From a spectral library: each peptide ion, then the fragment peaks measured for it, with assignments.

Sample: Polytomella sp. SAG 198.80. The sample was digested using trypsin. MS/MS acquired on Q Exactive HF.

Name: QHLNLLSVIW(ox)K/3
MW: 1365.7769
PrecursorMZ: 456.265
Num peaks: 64
110.071 6 immonium H
120.080 26
129.102 8 y1-H2O
136.075 21
143.117 5
147.112 9 y1
156.076 5
159.091 4 immonium W
159.113 8 int. SV-CO
187.107 9 int. SV
201.123 7 int. LS
211.364 8
220.118 4
228.133 5 int. LN
233.164 8
239.088 5
244.165 5
246.154 4
249.098 16 b2-NH3
251.149 5 int. HL
261.156 5
266.124 8 b2
274.189 4
299.138 9
300.191 5 int. LSV
303.903 4
313.164 10
316.164 12 int. IW(ox)
331.176 67 y2-H2O
344.169 5
347.182 4
349.185 47 y2
359.242 7
361.194 15 b3-H2O
362.182 8 b3-NH3
368.152 8
374.241 5
379.206 15 b3
385.136 4
393.187 10
402.215 4
431.200 9
437.249 6
444.258 6 b8-H2O^2+
446.726 29
448.226 17
448.864 22
462.269 33 y3
475.241 45 b4-H2O
476.224 75 b4-NH3
493.247 59 b4
506.270 15
551.728 9
561.323 26
578.340 14 a5
589.307 88 b5-NH3
591.729 13
606.334 75 b5
634.267 11
648.369 100 y5
653.325 17
704.353 20
729.798 14
870.463 27
Estimated probability: 90%

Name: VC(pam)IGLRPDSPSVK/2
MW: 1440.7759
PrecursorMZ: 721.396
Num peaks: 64
110.071 2
120.081 3
129.102 10 y1-H2O
130.086 5 y1-NH3
136.076 4
147.113 9 y1
171.113 2 int. IG
175.119 5
201.124 2
210.025 4
219.151 2
228.134 2
229.096 2
231.098 2
235.121 2
237.125 3
241.134 2
248.161 2
249.159 1
258.160 5
260.197 5
261.157 3
272.173 2
274.123 8 b2
282.183 3
300.120 4 int. PDS
304.163 3
330.138 3
335.192 4
358.162 2
359.265 5
362.170 27
364.167 2
421.183 3
425.195 2
428.256 3
430.266 4 y4
433.246 16
437.246 4
461.245 5
508.279 8
517.298 12 y5
536.211 10
542.294 4
549.262 4
565.279 5
646.333 7
652.386 5
671.861 17 y12^2+
703.352 19
711.373 24 y7-H2O
729.385 7 y7
737.356 6
775.376 8
885.477 9 y8
925.494 87 b8
994.515 16 b9-H2O
1012.523 43 b9
1031.556 14
1055.585 35 y10
1168.650 100
1178.597 27 b11-H2O
1196.604 59 b11
1267.671 95
Estimated probability: 90%